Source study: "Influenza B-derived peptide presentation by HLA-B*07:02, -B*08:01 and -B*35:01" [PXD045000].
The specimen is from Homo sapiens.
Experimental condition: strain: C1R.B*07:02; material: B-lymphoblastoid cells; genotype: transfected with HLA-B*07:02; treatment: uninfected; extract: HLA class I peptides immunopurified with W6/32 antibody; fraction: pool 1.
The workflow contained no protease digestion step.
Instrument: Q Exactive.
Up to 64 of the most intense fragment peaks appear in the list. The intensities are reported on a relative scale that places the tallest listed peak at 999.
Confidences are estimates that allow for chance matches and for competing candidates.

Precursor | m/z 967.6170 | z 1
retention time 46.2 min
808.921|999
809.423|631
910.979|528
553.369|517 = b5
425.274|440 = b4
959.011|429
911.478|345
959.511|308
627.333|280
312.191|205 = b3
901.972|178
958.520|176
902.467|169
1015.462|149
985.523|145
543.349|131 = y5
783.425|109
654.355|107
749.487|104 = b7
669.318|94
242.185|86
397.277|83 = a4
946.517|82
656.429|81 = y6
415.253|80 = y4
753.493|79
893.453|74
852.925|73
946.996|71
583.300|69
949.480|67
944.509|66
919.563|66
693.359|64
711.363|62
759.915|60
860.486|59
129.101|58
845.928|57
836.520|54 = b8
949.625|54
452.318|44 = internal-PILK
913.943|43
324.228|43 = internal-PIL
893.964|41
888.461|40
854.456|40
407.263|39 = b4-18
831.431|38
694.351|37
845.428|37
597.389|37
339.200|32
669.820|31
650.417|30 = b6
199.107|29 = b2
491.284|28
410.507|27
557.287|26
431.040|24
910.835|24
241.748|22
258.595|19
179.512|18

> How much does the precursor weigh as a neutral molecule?
It comes to 966.610 Da, via (m/z − 1.00728) × 1.

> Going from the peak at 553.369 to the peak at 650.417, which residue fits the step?
The residue matching the gap of 97.048 is proline (P), residue mass 97.053.

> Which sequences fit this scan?
TPILKPVSL, very high, 99%

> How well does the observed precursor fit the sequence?
Calculated m/z: 967.6186; error: -1.7 ppm.

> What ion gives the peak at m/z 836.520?
m/z 836.520 = b8; the first 8 residues (TPILKPVS), charge 1+.

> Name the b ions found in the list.
b2, b3, b4, b5, b6, b7 and b8.

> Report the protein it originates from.
Histone acetyltransferase KAT6A (KAT6A, Q92794), residues 1119 to 1127.